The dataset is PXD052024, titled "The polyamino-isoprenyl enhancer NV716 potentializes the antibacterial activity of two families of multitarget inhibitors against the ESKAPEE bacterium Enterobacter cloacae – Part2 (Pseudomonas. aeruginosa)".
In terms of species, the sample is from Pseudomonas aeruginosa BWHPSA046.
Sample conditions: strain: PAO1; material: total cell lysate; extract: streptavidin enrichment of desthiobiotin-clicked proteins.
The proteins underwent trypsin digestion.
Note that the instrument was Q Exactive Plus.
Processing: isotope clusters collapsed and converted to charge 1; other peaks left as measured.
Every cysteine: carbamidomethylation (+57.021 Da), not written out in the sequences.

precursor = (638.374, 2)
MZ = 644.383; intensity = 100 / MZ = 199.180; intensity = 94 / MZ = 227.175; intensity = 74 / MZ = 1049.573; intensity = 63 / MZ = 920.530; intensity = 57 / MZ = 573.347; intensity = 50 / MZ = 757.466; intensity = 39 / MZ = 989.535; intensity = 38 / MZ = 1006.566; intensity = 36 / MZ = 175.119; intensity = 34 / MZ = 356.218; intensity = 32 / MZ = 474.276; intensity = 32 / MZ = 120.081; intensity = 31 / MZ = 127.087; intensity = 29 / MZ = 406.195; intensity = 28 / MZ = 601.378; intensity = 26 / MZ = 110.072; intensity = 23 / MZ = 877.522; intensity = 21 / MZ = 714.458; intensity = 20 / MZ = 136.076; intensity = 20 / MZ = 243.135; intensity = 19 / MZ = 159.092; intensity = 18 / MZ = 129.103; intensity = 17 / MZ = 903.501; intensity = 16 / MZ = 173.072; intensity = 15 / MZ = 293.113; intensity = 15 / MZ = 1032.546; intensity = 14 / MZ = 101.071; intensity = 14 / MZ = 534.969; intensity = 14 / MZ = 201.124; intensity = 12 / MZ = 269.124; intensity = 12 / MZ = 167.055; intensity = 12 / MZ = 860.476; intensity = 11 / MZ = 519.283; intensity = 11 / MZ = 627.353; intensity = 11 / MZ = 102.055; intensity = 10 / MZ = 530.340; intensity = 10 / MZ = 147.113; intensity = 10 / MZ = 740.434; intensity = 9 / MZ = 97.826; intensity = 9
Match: ILEYLAVQK[+43.0058]R
Reliability: good, 90%
Formula: C58H98N16O16 | Intensity explained: 67% | Neutral mass: 1274.733 Da | Residues the ladder does not order: Q8-K9
Assignments:
y1: 175.119
y3: 474.276
y4: 573.347
y5: 644.383
y6: 757.466
y7: 920.530
y8: 1049.573
b2: 227.175
b3: 356.218
b4: 519.283
y5-17: 627.353
y6-17: 740.434
y7-17: 903.501
y8-17: 1032.546
a2: 199.180
internal-LE: 243.135
internal-EY: 293.113
internal-LEY: 406.195
Q immonium: 101.071
E immonium: 102.055
Y immonium: 136.076